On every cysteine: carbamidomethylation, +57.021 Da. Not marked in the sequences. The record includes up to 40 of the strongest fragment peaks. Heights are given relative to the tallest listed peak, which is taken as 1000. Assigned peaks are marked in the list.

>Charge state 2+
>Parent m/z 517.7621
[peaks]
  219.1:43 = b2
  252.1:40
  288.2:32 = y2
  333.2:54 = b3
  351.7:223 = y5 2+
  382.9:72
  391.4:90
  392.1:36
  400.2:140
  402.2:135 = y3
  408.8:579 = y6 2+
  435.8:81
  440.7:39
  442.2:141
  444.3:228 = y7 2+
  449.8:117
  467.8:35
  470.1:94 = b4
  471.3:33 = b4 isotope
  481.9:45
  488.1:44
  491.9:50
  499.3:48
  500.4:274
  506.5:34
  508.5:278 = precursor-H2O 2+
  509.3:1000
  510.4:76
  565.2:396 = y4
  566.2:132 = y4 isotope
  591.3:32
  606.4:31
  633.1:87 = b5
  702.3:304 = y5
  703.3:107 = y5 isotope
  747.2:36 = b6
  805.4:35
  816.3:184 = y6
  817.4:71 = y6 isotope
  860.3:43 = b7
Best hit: FANHYNLR (firm, 99%)
Modifications: none
Formula: C47H67N15O12
Monoisotopic mass: 1033.5094 Da
Mass error: +0.3 ppm
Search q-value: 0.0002
Organism: Ceratopteris richardii
Precursor neutral mass: 1033.510 Da

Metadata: The sample was sourced from Ceratopteris richardii. The sample: run type: fraction series; material: frond extract; extract: native extract, size exclusion chromatography. Protease for the digest: trypsin. Measurements were performed with Orbitrap Fusion as the instrument. MS2 resolution: low (0.5 m/z tolerance).